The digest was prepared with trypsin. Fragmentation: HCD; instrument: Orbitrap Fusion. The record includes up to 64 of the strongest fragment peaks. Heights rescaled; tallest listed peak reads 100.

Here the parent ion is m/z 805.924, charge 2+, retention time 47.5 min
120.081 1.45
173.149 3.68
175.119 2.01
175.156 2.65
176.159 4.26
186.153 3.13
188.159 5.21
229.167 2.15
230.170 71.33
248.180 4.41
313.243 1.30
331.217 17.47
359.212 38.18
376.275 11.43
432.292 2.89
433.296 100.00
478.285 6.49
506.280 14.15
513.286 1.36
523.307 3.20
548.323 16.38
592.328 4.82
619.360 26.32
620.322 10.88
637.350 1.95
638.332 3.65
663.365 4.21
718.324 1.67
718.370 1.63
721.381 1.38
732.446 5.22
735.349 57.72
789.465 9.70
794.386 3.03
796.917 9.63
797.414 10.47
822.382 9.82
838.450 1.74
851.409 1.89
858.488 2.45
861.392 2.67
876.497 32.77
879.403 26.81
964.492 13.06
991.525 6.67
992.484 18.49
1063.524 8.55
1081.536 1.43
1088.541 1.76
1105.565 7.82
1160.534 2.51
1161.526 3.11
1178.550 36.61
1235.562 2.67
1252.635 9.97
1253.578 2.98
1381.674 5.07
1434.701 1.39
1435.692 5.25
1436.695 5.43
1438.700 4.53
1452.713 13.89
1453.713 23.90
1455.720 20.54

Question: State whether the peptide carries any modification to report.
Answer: Yes (a TMT 6/10/11-plex tag on the N-terminus and a TMT 6/10/11-plex tag on K11).

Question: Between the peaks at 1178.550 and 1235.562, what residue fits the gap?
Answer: The residue mass of glycine (G) is 57.021, which matches the gap of 57.012.

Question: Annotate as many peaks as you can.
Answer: imm(F) (120.081); cleaved tag (230.170); a1 (331.217); b1 (359.212); y1 (376.275); y2 (433.296); a2 (478.285); b2 (506.280); y3 (548.323); a3 (592.328); y4 (619.360); b3 (620.322); b4-NH3 (718.324); y5 (732.446); b4 (735.349); y6 (789.465); a5 (794.386); precursor-H2O²⁺ (796.917); precursor-NH3²⁺ (797.414); b5 (822.382); a6 (851.409); y7-H2O (858.488); b6-H2O (861.392); y7 (876.497); b6 (879.403); a7 (964.492); y8 (991.525); b7 (992.484); b8 (1063.524); y9-NH3 (1088.541); y9 (1105.565); b9-H2O (1160.534); b9-NH3 (1161.526); b9 (1178.550); b10 (1235.562); y10 (1252.635)

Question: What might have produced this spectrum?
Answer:
* [+229.1629]-EFNDSGIADGK[+229.1629]	confident

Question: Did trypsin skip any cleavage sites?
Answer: None present.

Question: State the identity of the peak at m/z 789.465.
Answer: The peak at m/z 789.465 is y6: the last 6 residues (GIADGK), charge 1+.